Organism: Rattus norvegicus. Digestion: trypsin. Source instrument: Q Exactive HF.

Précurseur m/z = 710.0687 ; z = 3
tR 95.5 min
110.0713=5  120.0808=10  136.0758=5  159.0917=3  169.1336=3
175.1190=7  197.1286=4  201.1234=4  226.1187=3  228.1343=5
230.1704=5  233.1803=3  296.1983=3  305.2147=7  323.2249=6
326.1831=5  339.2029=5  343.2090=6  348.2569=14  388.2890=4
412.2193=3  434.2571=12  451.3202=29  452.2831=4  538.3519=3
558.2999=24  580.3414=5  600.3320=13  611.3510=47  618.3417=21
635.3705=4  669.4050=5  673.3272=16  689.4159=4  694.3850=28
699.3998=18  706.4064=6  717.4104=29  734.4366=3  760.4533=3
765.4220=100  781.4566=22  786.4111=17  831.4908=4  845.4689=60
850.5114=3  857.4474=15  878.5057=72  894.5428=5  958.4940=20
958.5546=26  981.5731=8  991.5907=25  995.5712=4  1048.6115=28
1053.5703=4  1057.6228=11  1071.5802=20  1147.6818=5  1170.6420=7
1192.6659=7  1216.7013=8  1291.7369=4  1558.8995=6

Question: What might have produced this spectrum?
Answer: (+304.21)-EPSVQLVLTALDGGTPAR, 99%

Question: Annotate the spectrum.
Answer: y1 (175.1190); whole tag (305.2147); y3-17 (326.1831); y3 (343.2090); PSVQ internal (412.2193); b1 (434.2571); y6 (558.2999); b3-18 (600.3320); b3 (618.3417); y7 (673.3272); a4 (689.4159); b4-18 (699.3998); b4 (717.4104); y8 (786.4111); b5 (845.4689); y9 (857.4474); y10 (958.4940); b6 (958.5546); y11-18 (1053.5703); b7 (1057.6228); y11 (1071.5802); y12 (1170.6420)

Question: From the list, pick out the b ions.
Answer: b1, b3, b4, b5, b6 and b7.